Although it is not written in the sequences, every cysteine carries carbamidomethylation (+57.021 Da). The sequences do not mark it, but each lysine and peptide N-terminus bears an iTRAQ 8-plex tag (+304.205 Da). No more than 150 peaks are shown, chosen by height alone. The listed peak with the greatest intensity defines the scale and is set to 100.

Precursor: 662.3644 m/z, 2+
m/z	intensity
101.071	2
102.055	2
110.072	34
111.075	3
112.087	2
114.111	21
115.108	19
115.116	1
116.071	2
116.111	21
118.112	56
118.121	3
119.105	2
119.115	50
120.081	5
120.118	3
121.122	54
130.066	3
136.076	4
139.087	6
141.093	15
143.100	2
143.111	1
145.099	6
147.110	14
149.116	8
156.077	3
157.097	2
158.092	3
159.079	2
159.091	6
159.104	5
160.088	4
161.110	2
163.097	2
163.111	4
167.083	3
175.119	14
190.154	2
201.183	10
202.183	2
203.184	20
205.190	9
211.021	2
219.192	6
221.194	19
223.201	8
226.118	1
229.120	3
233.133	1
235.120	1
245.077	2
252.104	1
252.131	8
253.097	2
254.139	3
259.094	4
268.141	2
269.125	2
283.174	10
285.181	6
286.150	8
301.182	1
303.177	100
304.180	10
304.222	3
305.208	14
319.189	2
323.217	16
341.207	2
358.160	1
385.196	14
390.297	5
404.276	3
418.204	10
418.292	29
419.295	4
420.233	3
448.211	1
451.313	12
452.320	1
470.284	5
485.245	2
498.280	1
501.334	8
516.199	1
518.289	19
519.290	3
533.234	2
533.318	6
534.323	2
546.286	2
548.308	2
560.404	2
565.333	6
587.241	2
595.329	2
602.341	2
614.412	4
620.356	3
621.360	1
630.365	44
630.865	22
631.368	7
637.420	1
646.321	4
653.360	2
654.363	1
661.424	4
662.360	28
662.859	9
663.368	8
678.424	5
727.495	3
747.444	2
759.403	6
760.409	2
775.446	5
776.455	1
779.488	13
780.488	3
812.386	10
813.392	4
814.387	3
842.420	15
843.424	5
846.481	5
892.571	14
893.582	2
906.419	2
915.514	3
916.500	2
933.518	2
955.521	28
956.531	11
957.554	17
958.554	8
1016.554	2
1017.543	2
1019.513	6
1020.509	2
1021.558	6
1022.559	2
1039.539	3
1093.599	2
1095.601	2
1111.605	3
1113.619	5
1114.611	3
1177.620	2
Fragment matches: 101.071 (imm. Q); 112.087 (imm. R-NH3); 114.111 (reporter); 115.108 (reporter); 115.116 (reporter); 116.111 (reporter); 118.112 (reporter); 118.121 (reporter); 119.105 (reporter); 119.115 (reporter); 120.118 (reporter); 121.122 (reporter); 158.092 (y1-NH3); 175.119 (y1); 286.150 (y2-NH3); 303.177 (y2); 304.180 (y2 13C); 390.297 (a1); 418.204 (y3); 418.292 (b1); 419.295 (b1 13C); 501.334 (b2-CH4SO); 516.199 (y4-NH3); 533.234 (y4); 565.333 (b2); 630.365 (prec-CH4SO++); 630.865 (prec-CH4SO++ 13C); 631.368 (prec-CH4SO++ 13C2); 646.321 (y5); 653.360 (prec-H2O++); 678.424 (b3); 759.403 (y6); 760.409 (y6 13C); 906.419 (y7); 957.554 (b6-CH4SO); 958.554 (b6-CH4SO 13C); 1021.558 (b6); 1022.559 (b6 13C)
Putative IDs:
* LM[Oxidation]ILDDQR, very high, 99%
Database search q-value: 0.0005 | Neutral mass: 1322.714 Da | Residues the ladder does not order: none

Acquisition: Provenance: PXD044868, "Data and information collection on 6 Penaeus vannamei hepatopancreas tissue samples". Organism(s): Penaeus vannamei. The sample: material: hepatopancreas; treatment: white spot syndrome virus infection; time: 12 h post infection. Peptides were produced with trypsin as the protease. The peptides were measured on Q Exactive HF.